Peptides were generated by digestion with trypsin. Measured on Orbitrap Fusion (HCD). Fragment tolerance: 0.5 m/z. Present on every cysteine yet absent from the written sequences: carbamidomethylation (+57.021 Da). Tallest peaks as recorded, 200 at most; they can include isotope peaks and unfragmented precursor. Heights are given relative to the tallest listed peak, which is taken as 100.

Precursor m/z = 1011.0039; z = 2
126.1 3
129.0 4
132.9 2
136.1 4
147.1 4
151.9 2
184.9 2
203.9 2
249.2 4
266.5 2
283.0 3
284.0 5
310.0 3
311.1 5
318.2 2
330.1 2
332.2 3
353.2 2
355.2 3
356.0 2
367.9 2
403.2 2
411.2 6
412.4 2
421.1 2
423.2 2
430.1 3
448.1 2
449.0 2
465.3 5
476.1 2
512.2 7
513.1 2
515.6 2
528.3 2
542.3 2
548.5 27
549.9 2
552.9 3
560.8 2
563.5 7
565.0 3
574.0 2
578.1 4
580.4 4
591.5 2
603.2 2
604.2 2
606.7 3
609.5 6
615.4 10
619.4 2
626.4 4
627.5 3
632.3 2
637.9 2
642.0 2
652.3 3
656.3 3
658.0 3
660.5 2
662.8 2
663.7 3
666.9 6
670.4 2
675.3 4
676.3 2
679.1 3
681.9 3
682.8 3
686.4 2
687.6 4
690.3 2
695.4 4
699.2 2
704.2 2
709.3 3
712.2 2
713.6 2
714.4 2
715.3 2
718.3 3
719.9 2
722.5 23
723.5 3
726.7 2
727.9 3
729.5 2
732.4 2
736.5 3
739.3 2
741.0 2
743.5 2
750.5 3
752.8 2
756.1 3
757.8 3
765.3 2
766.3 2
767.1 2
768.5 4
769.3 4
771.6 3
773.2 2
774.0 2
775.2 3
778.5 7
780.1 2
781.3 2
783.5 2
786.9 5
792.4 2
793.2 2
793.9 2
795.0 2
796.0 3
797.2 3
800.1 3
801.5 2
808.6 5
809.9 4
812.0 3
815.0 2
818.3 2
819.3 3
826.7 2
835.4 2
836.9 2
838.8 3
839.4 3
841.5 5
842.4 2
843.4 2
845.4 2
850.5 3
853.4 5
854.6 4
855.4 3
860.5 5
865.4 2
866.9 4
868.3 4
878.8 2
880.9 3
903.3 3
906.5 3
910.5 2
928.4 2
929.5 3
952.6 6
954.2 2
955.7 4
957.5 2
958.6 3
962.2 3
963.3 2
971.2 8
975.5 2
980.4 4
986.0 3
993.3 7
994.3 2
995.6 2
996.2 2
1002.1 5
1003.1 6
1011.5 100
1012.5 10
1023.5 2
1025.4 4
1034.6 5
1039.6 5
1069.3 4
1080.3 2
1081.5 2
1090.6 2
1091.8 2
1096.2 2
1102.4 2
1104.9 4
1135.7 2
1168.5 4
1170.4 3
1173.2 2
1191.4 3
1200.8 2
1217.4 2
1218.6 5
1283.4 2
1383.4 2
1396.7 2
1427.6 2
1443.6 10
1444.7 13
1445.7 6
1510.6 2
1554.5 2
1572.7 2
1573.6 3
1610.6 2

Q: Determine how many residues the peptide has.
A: 17 residues long.

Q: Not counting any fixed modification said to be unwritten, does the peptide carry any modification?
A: None.

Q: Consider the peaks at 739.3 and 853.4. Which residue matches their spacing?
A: The two peaks differ by 114.1; this matches asparagine (N), residue mass 114.0.

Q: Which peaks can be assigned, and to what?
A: y1 +K (147.1); y3 +TY (411.2); y4 +T (512.2); y5 +N (626.4); y6 +L (739.3); y7 +N (853.4); y8 +V (952.6); y12 (1443.6); y12^2 (722.5); y13 +E (1572.7); y13^2 (786.9); y14^2 +F (860.5); b6 (675.3); b10 (1168.5); b14 (1610.6); y1-18 (129.0); y7-18 (835.4); b3-18 (284.0); precursor-18^2 (1002.1); Y immonium (136.1); y3 M+1 (412.4); y4 M+1 (513.1)

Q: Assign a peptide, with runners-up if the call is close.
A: ISTFEPEHQVNLNTTYK
Estimated probability: 99%

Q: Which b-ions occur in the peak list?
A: b6, b10 and b14.

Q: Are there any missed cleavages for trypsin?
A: None were missed.

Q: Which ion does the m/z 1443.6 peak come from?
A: Identity of m/z 1443.6: y12 - the last 12 residues (PEHQVNLNTTYK), charge 1+.